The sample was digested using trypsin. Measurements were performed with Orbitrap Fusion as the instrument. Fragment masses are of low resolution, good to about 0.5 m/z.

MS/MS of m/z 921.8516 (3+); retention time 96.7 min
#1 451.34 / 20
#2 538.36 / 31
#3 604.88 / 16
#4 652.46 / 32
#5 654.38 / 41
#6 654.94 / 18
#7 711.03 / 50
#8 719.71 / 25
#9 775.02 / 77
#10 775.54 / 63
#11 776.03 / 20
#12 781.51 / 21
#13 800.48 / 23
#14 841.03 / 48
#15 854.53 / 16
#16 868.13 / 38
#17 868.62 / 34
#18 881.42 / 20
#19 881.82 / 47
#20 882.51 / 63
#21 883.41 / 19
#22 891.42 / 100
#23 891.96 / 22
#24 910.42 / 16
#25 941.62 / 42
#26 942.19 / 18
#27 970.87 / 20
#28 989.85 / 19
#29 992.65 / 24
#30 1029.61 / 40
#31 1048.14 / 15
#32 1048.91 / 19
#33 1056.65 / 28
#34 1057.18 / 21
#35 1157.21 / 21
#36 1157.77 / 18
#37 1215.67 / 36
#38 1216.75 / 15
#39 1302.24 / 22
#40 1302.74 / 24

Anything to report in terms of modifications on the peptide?
Yes; a TMTpro tag on the N-terminus, a TMTpro tag on K3 and a TMTpro tag on K15.

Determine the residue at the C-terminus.
Lysine [K].

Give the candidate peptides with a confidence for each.
[TMTpro]-ENK[TMTpro]EVVLQWFTENSK[TMTpro], 0.99

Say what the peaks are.
775.02 is b8²⁺, 882.51 is y5, 711.03 is b7²⁺, 941.62 is b10²⁺, 654.38 is b6²⁺, 1029.61 is y6, 868.13 is b9²⁺, 1215.67 is y7, 652.46 is y3, 538.36 is y2, 1056.65 is b12²⁺, 781.51 is y4, 451.34 is y1, 883.41 is y5+i, 604.88 is b5²⁺, 1216.75 is y7+i

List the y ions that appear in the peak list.
y1, y2, y3, y4, y5, y6 and y7.